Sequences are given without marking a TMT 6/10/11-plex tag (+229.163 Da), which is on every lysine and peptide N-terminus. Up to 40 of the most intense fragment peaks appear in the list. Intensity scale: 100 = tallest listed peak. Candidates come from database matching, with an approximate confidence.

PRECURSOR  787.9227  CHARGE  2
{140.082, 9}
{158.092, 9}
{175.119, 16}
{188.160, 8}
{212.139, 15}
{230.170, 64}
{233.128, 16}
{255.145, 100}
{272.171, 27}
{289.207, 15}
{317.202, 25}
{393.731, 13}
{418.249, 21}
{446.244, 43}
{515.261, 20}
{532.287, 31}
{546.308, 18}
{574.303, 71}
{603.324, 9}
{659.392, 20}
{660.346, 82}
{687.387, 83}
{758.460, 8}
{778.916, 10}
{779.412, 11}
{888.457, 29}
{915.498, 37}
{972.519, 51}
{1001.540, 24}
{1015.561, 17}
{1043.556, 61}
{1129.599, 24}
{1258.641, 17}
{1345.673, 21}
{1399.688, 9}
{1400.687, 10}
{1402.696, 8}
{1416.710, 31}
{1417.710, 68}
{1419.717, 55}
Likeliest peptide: SEQLVEGAPYPR
Probability: 0.99
Modifications: only the fixed ones; Monoisotopic mass: 1573.8303 Da; Error: +0.3 ppm; Explained intensity: 78%; Bond coverage: 9 of 11; Source protein: Integrin alpha-PS2 (if, P12080); Location: 453-464; Organism: Drosophila melanogaster; Observed mass: 1573.831 Da
Marked peaks:
{140.082, 9} (n/a)
{158.092, 9} (y1-NH3)
{175.119, 16} (y1)
{188.160, 8} (n/a)
{212.139, 15} (n/a)
{230.170, 64} (tag ion)
{233.128, 16} (n/a)
{255.145, 100} (y2-NH3)
{272.171, 27} (y2)
{289.207, 15} (a1)
{317.202, 25} (b1)
{393.731, 13} (n/a)
{418.249, 21} (a2)
{446.244, 43} (b2)
{515.261, 20} (y4-NH3)
{532.287, 31} (y4)
{546.308, 18} (a3)
{574.303, 71} (b3)
{603.324, 9} (y5)
{659.392, 20} (a4)
{660.346, 82} (y6)
{687.387, 83} (b4)
{758.460, 8} (n/a)
{778.916, 10} (prec-H2O²⁺)
{779.412, 11} (prec-NH3²⁺)
{888.457, 29} (y8)
{915.498, 37} (b6)
{972.519, 51} (b7)
{1001.540, 24} (y9)
{1015.561, 17} (a8)
{1043.556, 61} (b8)
{1129.599, 24} (y10)
{1258.641, 17} (y11)
{1345.673, 21} (n/a)
{1399.688, 9} (n/a)
{1400.687, 10} (n/a)
{1402.696, 8} (n/a)
{1416.710, 31} (n/a)
{1417.710, 68} (n/a)
{1419.717, 55} (n/a)

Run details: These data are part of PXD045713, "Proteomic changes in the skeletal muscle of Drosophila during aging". The sample is from Drosophila melanogaster. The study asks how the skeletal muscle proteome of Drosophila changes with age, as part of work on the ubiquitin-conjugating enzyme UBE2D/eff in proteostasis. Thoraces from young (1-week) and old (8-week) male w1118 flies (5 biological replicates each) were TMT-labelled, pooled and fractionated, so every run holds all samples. Proteins were proteolysed with trypsin. Peptides were fragmented with HCD and the spectra were recorded on Orbitrap Fusion.